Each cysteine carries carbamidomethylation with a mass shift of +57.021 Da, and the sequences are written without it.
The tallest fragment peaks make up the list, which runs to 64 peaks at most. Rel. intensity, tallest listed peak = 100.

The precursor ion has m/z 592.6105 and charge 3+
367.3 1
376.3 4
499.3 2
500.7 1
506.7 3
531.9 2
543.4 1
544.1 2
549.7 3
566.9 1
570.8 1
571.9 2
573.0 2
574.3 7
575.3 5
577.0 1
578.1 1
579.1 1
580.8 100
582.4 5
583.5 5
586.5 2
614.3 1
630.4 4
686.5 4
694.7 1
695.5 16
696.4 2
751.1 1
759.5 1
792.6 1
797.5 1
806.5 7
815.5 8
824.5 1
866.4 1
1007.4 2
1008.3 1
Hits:
- EEKPETPVDHDQSHK (high)
Formula: C74H114N22O29
Matched intensity: 19%
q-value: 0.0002
Neutral mass: 1774.810 Da
Matched peaks:
367.3 1 unknown
376.3 4 y6^2+
499.3 2 unknown
500.7 1 unknown
506.7 3 y13^3+
531.9 2 unknown
543.4 1 unknown
544.1 2 unknown
549.7 3 y14^3+
566.9 1 unknown
570.8 1 unknown
571.9 2 unknown
573.0 2 unknown
574.3 7 unknown
575.3 5 unknown
577.0 1 unknown
578.1 1 unknown
579.1 1 unknown
580.8 100 unknown
582.4 5 unknown
583.5 5 unknown
586.5 2 unknown
614.3 1 unknown
630.4 4 b11-H2O^2+
686.5 4 unknown
694.7 1 unknown
695.5 16 y12^2+
696.4 2 unknown
751.1 1 unknown
759.5 1 unknown
792.6 1 unknown
797.5 1 unknown
806.5 7 b14-H2O^2+
815.5 8 unknown
824.5 1 unknown
866.4 1 unknown
1007.4 2 b9-H2O
1008.3 1 b9-H2O 13C

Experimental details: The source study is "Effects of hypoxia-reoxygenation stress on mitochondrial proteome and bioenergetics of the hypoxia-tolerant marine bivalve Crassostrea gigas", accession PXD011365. The biological source of the sample is Magallana gigas. Recorded for this sample: material: gill mitochondria; extract: phosphoprotein-enriched mitochondrial proteins. The digest was prepared with trypsin. The fragment scans are low resolution (about ±0.5 m/z).